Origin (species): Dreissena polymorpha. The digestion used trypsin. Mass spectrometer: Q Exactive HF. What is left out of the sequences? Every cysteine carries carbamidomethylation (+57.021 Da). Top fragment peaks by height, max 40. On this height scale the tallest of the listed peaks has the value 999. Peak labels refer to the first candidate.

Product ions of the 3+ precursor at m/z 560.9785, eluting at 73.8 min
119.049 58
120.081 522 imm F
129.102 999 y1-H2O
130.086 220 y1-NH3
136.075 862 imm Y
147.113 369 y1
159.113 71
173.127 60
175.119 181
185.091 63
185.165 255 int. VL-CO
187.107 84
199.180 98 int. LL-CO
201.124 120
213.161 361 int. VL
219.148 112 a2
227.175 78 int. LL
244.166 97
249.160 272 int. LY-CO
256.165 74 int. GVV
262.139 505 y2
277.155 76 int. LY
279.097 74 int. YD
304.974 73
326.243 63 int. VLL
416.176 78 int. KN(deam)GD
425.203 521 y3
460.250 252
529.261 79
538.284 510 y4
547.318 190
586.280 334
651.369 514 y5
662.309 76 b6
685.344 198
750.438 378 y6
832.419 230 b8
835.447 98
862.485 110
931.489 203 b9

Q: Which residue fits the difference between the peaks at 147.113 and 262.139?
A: The observed gap, 115.026, agrees with the residue mass of aspartate (D), 115.027.

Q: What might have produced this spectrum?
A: FVKN(deam)GDLGVVLLYDK
Reliability: 90%

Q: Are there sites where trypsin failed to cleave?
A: Yes, 1; the enzyme did not cut after K3.

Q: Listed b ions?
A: b6, b8 and b9.

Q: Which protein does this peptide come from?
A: Uncharacterized protein (DPMN_165469, A0A9D4EVD6), residues 79 to 93.

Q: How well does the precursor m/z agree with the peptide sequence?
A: A theoretical m/z of 560.9784 puts the error at +0.1 ppm.